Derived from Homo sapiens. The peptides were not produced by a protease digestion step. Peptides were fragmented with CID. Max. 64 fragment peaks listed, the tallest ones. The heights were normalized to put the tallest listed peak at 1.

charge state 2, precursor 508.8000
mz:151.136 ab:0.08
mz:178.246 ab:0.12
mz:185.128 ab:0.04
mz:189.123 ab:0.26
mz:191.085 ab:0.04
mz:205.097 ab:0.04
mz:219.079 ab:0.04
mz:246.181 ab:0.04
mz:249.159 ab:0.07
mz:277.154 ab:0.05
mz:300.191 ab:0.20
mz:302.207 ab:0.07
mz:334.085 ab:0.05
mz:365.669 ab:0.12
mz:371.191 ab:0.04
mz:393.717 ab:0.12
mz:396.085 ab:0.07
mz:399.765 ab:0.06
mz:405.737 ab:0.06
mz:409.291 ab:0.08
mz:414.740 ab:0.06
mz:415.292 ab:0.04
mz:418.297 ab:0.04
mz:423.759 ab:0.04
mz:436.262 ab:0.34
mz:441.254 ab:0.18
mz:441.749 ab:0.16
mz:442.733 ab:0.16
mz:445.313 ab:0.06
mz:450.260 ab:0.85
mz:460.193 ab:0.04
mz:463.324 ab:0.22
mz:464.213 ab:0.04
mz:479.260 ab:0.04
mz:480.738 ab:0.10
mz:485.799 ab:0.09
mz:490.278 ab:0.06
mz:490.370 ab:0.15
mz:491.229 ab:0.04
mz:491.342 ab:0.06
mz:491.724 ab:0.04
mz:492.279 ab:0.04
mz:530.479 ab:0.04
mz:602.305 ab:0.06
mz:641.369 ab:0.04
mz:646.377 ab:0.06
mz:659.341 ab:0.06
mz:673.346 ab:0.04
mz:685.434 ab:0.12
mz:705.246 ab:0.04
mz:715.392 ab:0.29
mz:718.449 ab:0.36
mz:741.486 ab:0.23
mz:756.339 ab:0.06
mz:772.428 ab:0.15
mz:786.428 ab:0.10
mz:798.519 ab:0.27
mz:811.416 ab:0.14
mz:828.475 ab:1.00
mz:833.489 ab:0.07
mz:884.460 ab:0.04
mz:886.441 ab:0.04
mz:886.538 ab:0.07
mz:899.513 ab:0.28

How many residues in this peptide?
9 amino acid residues.

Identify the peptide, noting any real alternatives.
  SMLNRILAV	99%

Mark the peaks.
828.475	b7+
450.260	b8++
715.392	b6+
899.513	b8+
798.519	y7+
189.123	y2+
441.254	b8-H2O++
441.749	b8-NH3++
685.434	y6+
302.207	y3+
602.305	b5+
414.740	b7++
405.737	b7-H2O++
399.765	y7++
191.085	a2+
185.128	int(LA)
415.292	y4+
219.079	b2+
Apparently also in the isolation window: YLSKIIPAL (2+), giving b2+ 277.154, y3+ 300.191, b4+ 492.279, b6+ 718.449, y7+ 741.486, b8+ 886.538